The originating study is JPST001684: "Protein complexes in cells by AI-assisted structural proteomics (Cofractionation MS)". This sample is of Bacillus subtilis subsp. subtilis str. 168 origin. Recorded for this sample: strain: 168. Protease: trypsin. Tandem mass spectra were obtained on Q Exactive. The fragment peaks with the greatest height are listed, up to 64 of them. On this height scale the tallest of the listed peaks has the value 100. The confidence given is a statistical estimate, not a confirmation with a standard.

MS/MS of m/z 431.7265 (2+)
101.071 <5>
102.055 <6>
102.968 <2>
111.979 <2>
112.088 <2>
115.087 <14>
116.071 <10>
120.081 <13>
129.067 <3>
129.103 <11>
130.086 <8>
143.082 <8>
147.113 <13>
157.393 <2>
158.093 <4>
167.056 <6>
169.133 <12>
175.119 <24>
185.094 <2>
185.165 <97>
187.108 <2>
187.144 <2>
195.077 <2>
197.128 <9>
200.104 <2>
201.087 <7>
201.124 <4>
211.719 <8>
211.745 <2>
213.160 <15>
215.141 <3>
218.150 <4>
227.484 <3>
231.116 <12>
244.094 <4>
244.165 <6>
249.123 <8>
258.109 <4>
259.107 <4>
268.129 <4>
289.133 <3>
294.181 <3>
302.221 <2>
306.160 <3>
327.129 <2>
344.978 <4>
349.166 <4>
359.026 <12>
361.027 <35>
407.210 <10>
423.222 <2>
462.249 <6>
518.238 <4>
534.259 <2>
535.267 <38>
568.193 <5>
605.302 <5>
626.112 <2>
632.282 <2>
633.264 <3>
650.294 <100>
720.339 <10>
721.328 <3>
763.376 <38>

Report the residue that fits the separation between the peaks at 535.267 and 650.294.
The step is 115.027; aspartate (D) has residue mass 115.027 and matches it.

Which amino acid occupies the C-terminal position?
Residue: arginine (R).

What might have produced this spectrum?
  VLDQTMR | firm, 99%

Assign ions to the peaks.
101.071 → Imm-Q
112.088 → Imm-R-NH3
158.093 → y1-NH3
175.119 → y1
185.165 → a2
213.160 → b2
244.094 → int DQ
289.133 → y2-NH3
306.160 → y2
407.210 → y3
518.238 → y4-NH3
535.267 → y4
632.282 → y5-H2O
633.264 → y5-NH3
650.294 → y5
763.376 → y6

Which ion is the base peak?
Assignment for m/z 650.294: y5, i.e. the last 5 residues (DQTMR), charge 1+.

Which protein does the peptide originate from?
Valine--tRNA ligase (valS, Q05873), residues 676 to 682.

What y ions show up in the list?
y1, y2, y3, y4, y5 and y6.

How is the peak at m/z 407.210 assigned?
The peak at m/z 407.210 belongs to y3, i.e. the last 3 residues (TMR), charge 1+.